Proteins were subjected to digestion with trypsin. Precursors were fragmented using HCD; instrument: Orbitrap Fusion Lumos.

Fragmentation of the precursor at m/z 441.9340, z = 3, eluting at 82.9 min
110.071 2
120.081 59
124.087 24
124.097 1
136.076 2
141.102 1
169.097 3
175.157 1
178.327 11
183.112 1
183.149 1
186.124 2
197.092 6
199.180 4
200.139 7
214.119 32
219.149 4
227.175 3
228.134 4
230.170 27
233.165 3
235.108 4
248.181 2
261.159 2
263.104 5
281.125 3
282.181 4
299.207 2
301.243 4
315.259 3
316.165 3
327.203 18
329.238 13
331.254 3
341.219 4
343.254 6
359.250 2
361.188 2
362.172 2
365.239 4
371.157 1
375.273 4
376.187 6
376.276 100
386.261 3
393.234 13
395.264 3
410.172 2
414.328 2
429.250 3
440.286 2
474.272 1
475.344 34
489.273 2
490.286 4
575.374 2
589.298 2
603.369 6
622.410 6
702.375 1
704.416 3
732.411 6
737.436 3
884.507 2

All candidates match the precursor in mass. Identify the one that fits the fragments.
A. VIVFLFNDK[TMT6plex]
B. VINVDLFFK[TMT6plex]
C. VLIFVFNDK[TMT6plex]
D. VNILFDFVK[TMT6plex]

It is D, VNILFDFVK[TMT6plex]. A count of matched b and y ions gives 1 for A, 2 for B, 1 for C and 9 for D.

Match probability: 0.99
Labelled peaks:
376.276	y1 +K[TMT6plex]
475.344	y2 +V
622.410	y3 +F
737.436	y4 +D
884.507	y5 +F
214.119	b2 +VN
327.203	b3 +I
440.286	b4 +L
702.375	b6 +FD
359.250	y1-17
197.092	b2-17
186.124	a2
299.207	a3
199.180	internal-IL-28
200.139	internal-NI-28
227.175	internal-IL
228.134	internal-NI
233.165	internal-LF-28
235.108	internal-FD-28
261.159	internal-LF
263.104	internal-FD
341.219	internal-NIL
362.172	internal-DFV
376.187	internal-LFD
410.172	internal-FDF
489.273	internal-ILFD
120.081	imm F
230.170	cleaved tag